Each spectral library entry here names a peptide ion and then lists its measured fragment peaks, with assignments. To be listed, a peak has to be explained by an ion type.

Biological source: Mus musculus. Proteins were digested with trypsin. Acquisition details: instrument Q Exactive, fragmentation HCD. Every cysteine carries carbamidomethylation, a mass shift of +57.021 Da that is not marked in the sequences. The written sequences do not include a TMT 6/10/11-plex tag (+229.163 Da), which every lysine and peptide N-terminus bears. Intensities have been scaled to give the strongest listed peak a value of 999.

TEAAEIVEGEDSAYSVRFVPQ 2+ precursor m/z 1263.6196
112.087;63(imm. R-NH3) 120.081;59(imm. F) 136.076;347(imm. Y)
230.170;350(tag ion) 303.223;124(a(1)) 331.218;251(b(1))
432.266;118(a(2)) 460.261;592(b(2)) 531.297;363(b(3))
602.336;216(b(4)) 703.382;42(a(5)) 731.376;532(b(5))
844.462;353(b(6)) 898.441;999(y(16)^2+) 943.537;246(b(7))
1018.999;164(b(17)^2+) 1072.571;139(b(8)) 1373.656;44(b(11))
ID confidence: 0.85

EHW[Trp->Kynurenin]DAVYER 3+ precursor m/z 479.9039
102.055;173(imm. E) 110.072;999(imm. H) 136.076;329(imm. Y)
158.092;194(y(1)-NH3) 175.119;772(y(1)) 230.170;675(tag ion)
248.639;268(b(2)^2+) 304.163;102(y(2)) 331.218;377(a(1))
343.676;145(b(3)^2+) 359.213;921(b(1)) 392.184;145(b(4)-H2O^2+)
401.191;218(b(4)^2+) 450.197;161(y(3)-NH3) 467.224;316(y(3))
468.277;116(a(2)) 496.273;252(b(2)) 566.293;175(y(4))
637.330;391(y(5)) 752.355;190(y(6))
ID confidence: 0.90

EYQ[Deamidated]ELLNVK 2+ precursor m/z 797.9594
102.056;34(imm. E) 136.076;55(imm. Y) 230.170;999(tag ion)
259.093;15(Q[Deamidated]E internal) 331.218;250(a(1)) 341.219;15(LLN internal)
359.213;430(b(1)) 359.248;18(y(1)-NH3) 376.276;607(y(1))
422.156;44(YQ[Deamidated]E internal) 475.345;255(y(2)) 494.281;87(a(2))
522.277;180(b(2)) 572.362;28(y(3)-NH3) 589.388;284(y(3))
702.472;153(y(4)) 780.361;625(b(4)) 789.448;26(precursor-NH3^2+)
815.555;200(y(5)) 865.449;40(a(5)) 893.445;243(b(5))
978.534;26(a(6)) 1006.530;104(b(6)) 1073.643;31(y(7))
1120.573;141(b(7)) 1219.640;31(b(8)) 1220.640;33(b(8) M+1)
1236.696;32(y(8))
ID confidence: 0.95

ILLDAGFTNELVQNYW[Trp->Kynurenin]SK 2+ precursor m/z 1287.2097
120.081;124(imm. F) 136.076;20(imm. Y) 216.099;19(TN internal)
226.082;18(NE-H2O internal) 230.171;999(tag ion) 244.093;19(NE internal)
315.260;307(a(1)) 343.255;592(b(1)) 376.276;258(y(1))
428.344;56(a(2)) 456.339;343(b(2)) 463.308;212(y(2))
541.429;18(a(3)) 569.423;139(b(3)) 636.355;89(y(3)-NH3)
653.385;106(y(3)) 684.450;500(b(4)) 755.487;61(b(5))
812.510;95(b(6)) 816.446;54(y(4)) 930.488;79(y(5))
931.581;18(a(7)) 932.579;20(a(7) M+1) 959.575;55(b(7))
1041.530;31(y(6)-NH3) 1058.549;23(y(6)) 1157.621;44(y(7))
1303.706;20(b(10))
ID confidence: 0.90